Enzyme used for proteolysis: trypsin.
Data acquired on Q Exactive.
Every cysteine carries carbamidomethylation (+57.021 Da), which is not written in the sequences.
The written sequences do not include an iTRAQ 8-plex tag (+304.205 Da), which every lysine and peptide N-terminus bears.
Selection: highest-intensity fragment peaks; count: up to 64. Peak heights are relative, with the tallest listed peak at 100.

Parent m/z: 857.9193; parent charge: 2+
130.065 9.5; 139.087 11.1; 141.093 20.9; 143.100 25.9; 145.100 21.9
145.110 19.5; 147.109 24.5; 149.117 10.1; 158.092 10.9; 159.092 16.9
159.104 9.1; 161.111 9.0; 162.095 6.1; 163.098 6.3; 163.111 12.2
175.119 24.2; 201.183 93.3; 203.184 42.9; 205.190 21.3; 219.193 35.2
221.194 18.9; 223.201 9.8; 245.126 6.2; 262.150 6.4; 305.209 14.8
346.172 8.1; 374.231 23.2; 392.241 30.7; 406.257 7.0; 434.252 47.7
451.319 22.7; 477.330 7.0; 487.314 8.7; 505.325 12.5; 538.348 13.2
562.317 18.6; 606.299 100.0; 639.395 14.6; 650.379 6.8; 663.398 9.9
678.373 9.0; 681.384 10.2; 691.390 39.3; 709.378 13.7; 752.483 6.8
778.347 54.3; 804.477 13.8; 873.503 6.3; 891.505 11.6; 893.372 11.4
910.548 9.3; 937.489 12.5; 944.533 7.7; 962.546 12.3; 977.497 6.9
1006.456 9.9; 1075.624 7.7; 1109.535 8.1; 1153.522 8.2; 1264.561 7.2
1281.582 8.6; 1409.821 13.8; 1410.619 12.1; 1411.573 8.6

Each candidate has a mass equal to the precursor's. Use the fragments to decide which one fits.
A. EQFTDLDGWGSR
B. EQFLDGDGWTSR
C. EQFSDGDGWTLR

EQFLDGDGWTSR, labeled B.

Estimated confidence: 99%
Matched peaks: y1-17 = 158.09; imm(W) = 159.09; y1 = 175.12; y2-17 = 245.13; y2 = 262.15; tag ion = 305.21; y3-17 = 346.17; a1 = 406.26; b1 = 434.25; b2 = 562.32; y5 = 606.30; a3 = 681.38; b3 = 709.38; y7 = 778.35; y8 = 893.37; b5 = 937.49; b6-17 = 977.50; y9 = 1006.46; b7 = 1109.54; y10 = 1153.52; y11-17 = 1264.56; y11 = 1281.58
Probably co-isolated: SLGEISALTSK/2 at m/z 857.51, with y1 = 451.32; b2 = 505.33; y2 = 538.35; y3 = 639.40; b4 = 691.39; y4 = 752.48; b5 = 804.48; b6 = 891.51; y6 = 910.55; b7 = 962.55; b8 = 1075.62